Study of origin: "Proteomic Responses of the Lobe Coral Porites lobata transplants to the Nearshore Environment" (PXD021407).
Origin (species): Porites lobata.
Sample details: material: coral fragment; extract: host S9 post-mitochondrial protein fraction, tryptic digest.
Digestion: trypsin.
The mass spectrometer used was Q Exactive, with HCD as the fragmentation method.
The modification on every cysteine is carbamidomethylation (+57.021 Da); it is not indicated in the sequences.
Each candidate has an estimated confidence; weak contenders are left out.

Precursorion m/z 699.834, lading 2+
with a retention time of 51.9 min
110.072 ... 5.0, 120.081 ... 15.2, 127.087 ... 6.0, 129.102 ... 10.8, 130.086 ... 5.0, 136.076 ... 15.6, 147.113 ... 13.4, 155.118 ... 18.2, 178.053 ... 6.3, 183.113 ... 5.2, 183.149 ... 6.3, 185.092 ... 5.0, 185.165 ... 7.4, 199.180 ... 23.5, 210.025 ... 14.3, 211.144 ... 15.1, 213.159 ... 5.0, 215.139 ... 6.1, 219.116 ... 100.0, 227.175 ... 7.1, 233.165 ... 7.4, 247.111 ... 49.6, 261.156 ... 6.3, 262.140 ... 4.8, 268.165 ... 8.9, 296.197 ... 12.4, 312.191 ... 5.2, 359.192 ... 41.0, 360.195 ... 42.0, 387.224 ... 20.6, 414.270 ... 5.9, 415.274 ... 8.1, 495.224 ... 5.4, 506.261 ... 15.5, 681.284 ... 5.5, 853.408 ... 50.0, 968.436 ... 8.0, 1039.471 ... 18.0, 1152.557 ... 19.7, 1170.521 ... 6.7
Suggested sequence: M[+15.9949]VIADPSYFPDK - 99%
PTMs: oxidation on M1 | Molecular formula: C64H95N13O20S | Theoretical neutral mass: 1397.6537 Da | Explained intensity: 71% | Taxon: Porites lobata | Stretches of unproven order: M1-V2, P6-Y8
Matched peaks: 147.113 (y1), 262.140 (y2), 359.192 (y3), 506.261 (y4), 853.408 (y7), 968.436 (y8), 1039.471 (y9), 1152.557 (y10), 247.111 (b2), 360.195 (b3), 129.102 (y1-H2O), 130.086 (y1-NH3), 183.113 (b2-CH4SO), 296.197 (b3-CH4SO), 219.116 (a2), 185.092 (int. PS), 185.165 (int. VI-CO), 213.159 (int. VI), 495.224 (int. PSYF), 120.081 (Imm-F), 136.076 (Imm-Y)